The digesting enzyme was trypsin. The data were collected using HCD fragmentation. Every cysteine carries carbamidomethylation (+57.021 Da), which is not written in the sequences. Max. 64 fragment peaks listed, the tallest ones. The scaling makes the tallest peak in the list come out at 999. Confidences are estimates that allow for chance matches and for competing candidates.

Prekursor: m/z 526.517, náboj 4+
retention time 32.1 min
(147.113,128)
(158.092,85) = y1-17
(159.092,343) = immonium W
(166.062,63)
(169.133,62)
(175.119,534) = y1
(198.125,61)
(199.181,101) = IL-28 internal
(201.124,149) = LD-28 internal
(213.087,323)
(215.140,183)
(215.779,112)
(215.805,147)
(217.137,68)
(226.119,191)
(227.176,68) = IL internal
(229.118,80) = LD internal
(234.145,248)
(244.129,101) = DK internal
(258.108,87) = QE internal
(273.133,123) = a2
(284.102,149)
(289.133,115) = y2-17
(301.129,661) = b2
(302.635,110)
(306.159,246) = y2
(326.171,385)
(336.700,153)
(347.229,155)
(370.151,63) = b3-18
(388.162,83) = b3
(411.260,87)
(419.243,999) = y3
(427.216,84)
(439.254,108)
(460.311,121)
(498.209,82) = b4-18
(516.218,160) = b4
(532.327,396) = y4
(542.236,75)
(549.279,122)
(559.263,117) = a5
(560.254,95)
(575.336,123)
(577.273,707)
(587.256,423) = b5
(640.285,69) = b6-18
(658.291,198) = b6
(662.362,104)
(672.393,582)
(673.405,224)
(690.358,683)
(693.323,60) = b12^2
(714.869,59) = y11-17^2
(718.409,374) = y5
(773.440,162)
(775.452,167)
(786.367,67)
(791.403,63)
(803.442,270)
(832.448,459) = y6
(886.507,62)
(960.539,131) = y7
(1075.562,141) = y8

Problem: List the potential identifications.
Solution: YHSQAAQELDKNWILMR
Confidence in the match: high
Apparently also in the isolation window: QRYEILTPDIISK, charge 3, m/z 525.96; its peaks: 147.113 = y1 | 234.145 = y2 | 347.229 = y3 | 460.311 = y4 | 575.336 = y5 | 577.273 = b4 | 672.393 = y6 | 690.358 = b5 | 773.440 = y7 | 803.442 = b6